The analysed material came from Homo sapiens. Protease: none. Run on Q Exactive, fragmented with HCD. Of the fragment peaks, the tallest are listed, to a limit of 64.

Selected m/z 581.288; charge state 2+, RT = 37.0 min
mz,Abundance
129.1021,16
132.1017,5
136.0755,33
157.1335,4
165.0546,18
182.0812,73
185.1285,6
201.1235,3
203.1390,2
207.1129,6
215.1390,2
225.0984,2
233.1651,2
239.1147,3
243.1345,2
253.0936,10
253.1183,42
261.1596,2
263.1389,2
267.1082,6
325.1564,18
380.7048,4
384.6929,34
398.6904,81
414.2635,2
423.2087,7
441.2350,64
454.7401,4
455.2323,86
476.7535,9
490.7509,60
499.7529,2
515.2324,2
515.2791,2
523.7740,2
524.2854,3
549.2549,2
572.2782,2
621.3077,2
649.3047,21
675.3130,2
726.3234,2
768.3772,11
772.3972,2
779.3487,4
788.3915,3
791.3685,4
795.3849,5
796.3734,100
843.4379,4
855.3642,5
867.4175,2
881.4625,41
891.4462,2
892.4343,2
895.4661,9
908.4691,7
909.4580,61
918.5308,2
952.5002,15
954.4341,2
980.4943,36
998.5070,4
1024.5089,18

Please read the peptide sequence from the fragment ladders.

Charge 2+ and m/z 581.288 put the neutral mass of the precursor at 1160.561 Da.

y series, read from the C-terminus, starting from water plus a proton (19.018):
y1 182.0812: +163.0634 = Y
y2 253.1183: +71.0371 = A
y? 895.4661: +642.3478 = a gap of unknown composition
y? 1024.5089: +129.0428 = E
Subtract the last y ion from the whole peptide (MH+): 137.06 = H

b ions, from the N-terminus, starting at a proton (1.007):
b2 267.1082: +266.1009 = a gap consistent with E + H
b3 423.2087: +156.1005 = R
b5 649.3047: +226.0960 = a gap consistent with E + P
b6 796.3734: +147.0687 = F
b7 909.4580: +113.0846 = L/I
b8 980.4943: +71.0363 = A
Spacing between the final b ion and MH+ minus water: 163.06 = Y

Reading, N- to C-terminus: HER[gap 226.0960]FLAY (unresolved stretches are given as masses). Mass does not tell L from I, so L stands for either.

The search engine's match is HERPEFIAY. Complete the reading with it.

PE weighs 226.095, for the gap of 226.0960.
The whole peptide comes to 1160.561 Da, against 1160.561 measured.

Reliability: very high
Fragment ions: 136.0755 imm. Y | 157.1335 internal IA-CO | 182.0812 y1 | 185.1285 internal IA | 233.1651 internal FI-CO | 239.1147 a2 | 253.1183 y2 | 261.1596 internal FI | 267.1082 b2 | 325.1564 b5++ | 398.6904 b6++ | 423.2087 b3 | 455.2323 b7++ | 490.7509 b8++ | 572.2782 precursor-H2O++ | 621.3077 a5 | 649.3047 b5 | 768.3772 a6 | 779.3487 b6-NH3 | 796.3734 b6 | 881.4625 a7 | 891.4462 b7-H2O | 892.4343 b7-NH3 | 895.4661 y7 | 909.4580 b7 | 952.5002 a8 | 980.4943 b8 | 1024.5089 y8